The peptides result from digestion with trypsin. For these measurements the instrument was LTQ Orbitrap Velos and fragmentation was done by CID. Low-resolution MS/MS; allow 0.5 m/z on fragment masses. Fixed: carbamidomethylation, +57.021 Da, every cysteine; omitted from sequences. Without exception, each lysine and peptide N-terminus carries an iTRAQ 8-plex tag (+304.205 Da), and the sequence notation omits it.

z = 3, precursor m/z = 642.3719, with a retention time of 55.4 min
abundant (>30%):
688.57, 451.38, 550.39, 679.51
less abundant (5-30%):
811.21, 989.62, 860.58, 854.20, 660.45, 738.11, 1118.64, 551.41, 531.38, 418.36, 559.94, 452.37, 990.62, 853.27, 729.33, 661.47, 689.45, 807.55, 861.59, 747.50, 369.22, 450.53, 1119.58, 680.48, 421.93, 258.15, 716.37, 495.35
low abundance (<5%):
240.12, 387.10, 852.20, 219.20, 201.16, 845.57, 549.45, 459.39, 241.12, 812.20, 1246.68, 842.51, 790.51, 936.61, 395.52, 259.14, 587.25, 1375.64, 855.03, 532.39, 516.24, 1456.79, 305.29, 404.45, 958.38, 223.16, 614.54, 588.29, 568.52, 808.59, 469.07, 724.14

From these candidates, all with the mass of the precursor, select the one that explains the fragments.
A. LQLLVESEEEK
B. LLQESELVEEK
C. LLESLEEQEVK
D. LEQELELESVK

Choice C (LLESLEEQEVK).

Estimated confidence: very strong
Explained peaks: 404.45 is y4++; 418.36 is b1; 421.93 is b5-H2O++; 451.38 is y1; 452.37 is y1 13C; 495.35 is b6++; 531.38 is b2; 550.39 is y2; 551.41 is y2 13C; 559.94 is b7++; 660.45 is b3; 679.51 is y3; 680.48 is y3 13C; 688.57 is b9++; 738.11 is b10++; 747.50 is b4; 790.51 is y4-NH3; 807.55 is y4; 808.59 is y4 13C; 860.58 is b5; 861.59 is b5 13C; 936.61 is y5; 989.62 is b6; 990.62 is b6 13C; 1118.64 is b7; 1119.58 is b7 13C; 1246.68 is b8; 1375.64 is b9; 1456.79 is b10-H2O